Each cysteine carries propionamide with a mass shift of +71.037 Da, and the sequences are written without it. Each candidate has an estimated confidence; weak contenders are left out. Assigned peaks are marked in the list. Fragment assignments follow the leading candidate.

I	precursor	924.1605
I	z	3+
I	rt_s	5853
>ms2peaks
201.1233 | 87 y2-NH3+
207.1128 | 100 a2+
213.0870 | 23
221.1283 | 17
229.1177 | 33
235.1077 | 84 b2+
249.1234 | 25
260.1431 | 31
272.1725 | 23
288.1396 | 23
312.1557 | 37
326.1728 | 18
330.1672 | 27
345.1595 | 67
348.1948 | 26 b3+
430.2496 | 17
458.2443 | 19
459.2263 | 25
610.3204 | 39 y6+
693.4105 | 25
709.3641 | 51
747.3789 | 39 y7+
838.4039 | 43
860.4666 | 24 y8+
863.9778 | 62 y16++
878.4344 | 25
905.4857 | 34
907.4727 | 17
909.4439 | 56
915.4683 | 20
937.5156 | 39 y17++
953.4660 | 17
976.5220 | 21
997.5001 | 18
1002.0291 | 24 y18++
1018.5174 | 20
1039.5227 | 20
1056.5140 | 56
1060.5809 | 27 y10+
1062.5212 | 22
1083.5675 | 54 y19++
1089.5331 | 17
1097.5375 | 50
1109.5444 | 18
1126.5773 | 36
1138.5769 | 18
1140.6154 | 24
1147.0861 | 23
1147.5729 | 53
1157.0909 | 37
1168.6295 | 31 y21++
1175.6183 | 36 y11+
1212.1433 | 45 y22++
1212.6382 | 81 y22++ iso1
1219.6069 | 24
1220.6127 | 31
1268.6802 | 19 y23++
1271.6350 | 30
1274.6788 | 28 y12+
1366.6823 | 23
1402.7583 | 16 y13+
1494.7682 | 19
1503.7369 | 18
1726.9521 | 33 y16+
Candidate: SFLSGLYEFPLNKVDSLLHGTFSAK - 99%
Chemical formula: C130H196N30O37 | Error: +7.9 ppm | Explained intensity: 42% | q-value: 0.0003 | Protein's organism: Homo sapiens | Order not shown by the fragments: S1-F2, G5-L6, P10-N12, S16-L17, G20-K25

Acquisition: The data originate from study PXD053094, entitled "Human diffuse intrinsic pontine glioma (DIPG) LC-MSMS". organism=Homo sapiens. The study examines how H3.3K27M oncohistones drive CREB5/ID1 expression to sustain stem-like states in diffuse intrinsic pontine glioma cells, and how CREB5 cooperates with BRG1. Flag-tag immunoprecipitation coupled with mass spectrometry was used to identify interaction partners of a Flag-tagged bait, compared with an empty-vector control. Recorded for this sample: material: anti-Flag immunoprecipitate from whole-cell lysate; extract: Flag affinity pull-down, SDS-PAGE gel bands. Digestion: trypsin. Acquisition: HCD on Q Exactive HF.